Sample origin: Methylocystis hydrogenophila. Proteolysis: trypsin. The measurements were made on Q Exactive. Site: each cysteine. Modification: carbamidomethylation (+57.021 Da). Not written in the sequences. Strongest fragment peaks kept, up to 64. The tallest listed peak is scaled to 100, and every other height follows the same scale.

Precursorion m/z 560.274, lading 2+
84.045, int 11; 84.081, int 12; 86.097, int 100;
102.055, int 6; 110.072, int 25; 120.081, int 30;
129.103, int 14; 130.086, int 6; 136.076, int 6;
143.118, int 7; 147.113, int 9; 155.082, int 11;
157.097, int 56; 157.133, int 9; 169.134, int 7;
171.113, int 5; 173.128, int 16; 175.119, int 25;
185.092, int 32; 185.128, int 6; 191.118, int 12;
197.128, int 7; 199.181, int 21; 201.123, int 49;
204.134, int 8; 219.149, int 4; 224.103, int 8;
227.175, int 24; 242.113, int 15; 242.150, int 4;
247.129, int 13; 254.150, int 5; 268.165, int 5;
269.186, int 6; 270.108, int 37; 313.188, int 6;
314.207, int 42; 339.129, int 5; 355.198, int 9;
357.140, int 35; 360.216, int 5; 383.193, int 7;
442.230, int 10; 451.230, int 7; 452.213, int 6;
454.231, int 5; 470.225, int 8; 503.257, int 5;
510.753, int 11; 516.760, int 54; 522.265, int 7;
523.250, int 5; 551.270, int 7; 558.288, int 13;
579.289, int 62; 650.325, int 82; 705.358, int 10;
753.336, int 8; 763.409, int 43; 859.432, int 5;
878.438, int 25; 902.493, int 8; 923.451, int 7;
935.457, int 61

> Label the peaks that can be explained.
immonium L/I (86.097); y6 (650.325); y5 (579.289); y9 (935.457); a2 (157.097); y10^2 (516.760); y7 (763.409); internal PGD (270.108); b4 (357.140); b2 (185.092); immonium F (120.081); y8 (878.438); y1 (175.119); b3 (242.113); immonium E-18 (84.045); internal PG (155.082); a5 (442.230); internal LA-28 (157.133); b5 (470.225); b3-18 (224.103); y3 (451.230); internal PGDL (383.193); p-18^2 (551.270); y4 (522.265); immonium E (102.055); b5-18 (452.213); internal LAGA (313.188); internal LA (185.128); internal PGDLA (454.231); b6-18 (523.250); b4-18 (339.129); internal LAG (242.150)

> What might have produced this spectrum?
{"SPGDLAGAFER": "very high"}

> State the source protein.
Thiamine pyrophosphate-binding protein (EHO51_01525, A0A3G8M0S9, Methylocystis rosea), residues 532 to 542.